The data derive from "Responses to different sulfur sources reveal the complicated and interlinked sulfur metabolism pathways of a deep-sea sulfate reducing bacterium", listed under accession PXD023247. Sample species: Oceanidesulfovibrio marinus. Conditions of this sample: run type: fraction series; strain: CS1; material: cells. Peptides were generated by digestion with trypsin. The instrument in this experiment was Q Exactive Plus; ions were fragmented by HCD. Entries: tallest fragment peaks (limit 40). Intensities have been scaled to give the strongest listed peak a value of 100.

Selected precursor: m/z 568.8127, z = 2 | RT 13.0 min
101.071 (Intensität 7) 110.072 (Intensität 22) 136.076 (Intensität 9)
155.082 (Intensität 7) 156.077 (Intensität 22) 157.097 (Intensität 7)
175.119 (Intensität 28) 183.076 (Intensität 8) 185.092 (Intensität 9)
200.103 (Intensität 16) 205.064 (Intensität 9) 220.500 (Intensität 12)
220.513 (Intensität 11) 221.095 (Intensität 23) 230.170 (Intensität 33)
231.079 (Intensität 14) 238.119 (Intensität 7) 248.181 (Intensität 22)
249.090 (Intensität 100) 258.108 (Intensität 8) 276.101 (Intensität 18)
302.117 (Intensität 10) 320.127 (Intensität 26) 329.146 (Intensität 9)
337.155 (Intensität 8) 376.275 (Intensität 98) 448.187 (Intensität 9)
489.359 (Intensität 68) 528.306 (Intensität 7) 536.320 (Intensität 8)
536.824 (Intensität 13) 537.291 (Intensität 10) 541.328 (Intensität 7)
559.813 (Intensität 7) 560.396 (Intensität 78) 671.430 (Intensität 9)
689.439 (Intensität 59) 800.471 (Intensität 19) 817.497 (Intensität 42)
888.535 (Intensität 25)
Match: M(ox)TAQEALK(tmt), near certain, 99%
Molecular formula: C45[13C]4H86N11[15N]O16S
Calculated monoisotopic mass: 1135.6110 Da
Intensity explained: 74%
Bond coverage: 6 of 7
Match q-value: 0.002
Order taken from the database: M1-T2
Explained peaks:
101.071 (Intensität 7) [imm(Q)] 110.072 (Intensität 22) [?] 136.076 (Intensität 9) [?]
155.082 (Intensität 7) [?] 156.077 (Intensität 22) [?] 157.097 (Intensität 7) [?]
175.119 (Intensität 28) [?] 183.076 (Intensität 8) [?] 185.092 (Intensität 9) [b2-CH4SO]
200.103 (Intensität 16) [internal-AQ] 205.064 (Intensität 9) [?] 220.500 (Intensität 12) [?]
220.513 (Intensität 11) [?] 221.095 (Intensität 23) [a2] 230.170 (Intensität 33) [cleaved tag]
231.079 (Intensität 14) [b2-H2O] 238.119 (Intensität 7) [?] 248.181 (Intensität 22) [?]
249.090 (Intensität 100) [b2] 258.108 (Intensität 8) [internal-QE] 276.101 (Intensität 18) [?]
302.117 (Intensität 10) [b3-H2O] 320.127 (Intensität 26) [b3] 329.146 (Intensität 9) [internal-AQE]
337.155 (Intensität 8) [?] 376.275 (Intensität 98) [y1] 448.187 (Intensität 9) [b4]
489.359 (Intensität 68) [y2] 528.306 (Intensität 7) [?] 536.320 (Intensität 8) [?]
536.824 (Intensität 13) [?] 537.291 (Intensität 10) [?] 541.328 (Intensität 7) [?]
559.813 (Intensität 7) [prec-H2O^2] 560.396 (Intensität 78) [y3] 671.430 (Intensität 9) [y4-H2O]
689.439 (Intensität 59) [y4] 800.471 (Intensität 19) [y5-NH3] 817.497 (Intensität 42) [y5]
888.535 (Intensität 25) [y6]